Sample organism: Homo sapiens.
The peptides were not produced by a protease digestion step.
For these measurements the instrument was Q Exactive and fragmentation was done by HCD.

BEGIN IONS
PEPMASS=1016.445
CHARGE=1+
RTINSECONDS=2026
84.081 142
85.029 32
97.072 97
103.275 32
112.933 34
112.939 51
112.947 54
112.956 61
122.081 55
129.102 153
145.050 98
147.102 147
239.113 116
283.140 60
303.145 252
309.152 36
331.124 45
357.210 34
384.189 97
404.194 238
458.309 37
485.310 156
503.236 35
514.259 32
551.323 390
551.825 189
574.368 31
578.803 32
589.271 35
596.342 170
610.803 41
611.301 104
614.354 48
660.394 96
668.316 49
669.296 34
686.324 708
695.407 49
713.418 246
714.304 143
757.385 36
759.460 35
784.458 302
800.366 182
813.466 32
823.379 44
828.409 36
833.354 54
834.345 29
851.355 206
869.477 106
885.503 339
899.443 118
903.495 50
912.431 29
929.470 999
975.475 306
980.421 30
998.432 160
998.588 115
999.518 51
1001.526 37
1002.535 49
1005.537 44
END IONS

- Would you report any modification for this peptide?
  No modifications to list.

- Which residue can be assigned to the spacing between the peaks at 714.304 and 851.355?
  The gap comes to 137.051. The residue that fits is histidine (H), residue mass 137.059.

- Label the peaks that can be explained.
  303.145 → y(2) +HF
404.194 → y(3) +T
589.271 → y(5) +GQ
686.324 → y(6) +P
800.366 → y(7) +N
331.124 → b(3) +SEN
714.304 → b(7)
851.355 → b(8) +H
668.316 → y(6)-H2O
669.296 → y(6)-NH3
833.354 → b(8)-H2O
834.345 → b(8)-NH3
998.432 → prec-H2O
283.140 → internal-PGQ
384.189 → internal-PGQT

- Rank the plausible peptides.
  SENPGQTHF, probability 0.99

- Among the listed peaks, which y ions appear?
  y2, y3, y5, y6 and y7.

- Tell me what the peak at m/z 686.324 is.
  You are looking at y(6) at m/z 686.324, which corresponds to the last 6 residues (PGQTHF), charge 1+.

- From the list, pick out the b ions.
  b3, b7 and b8.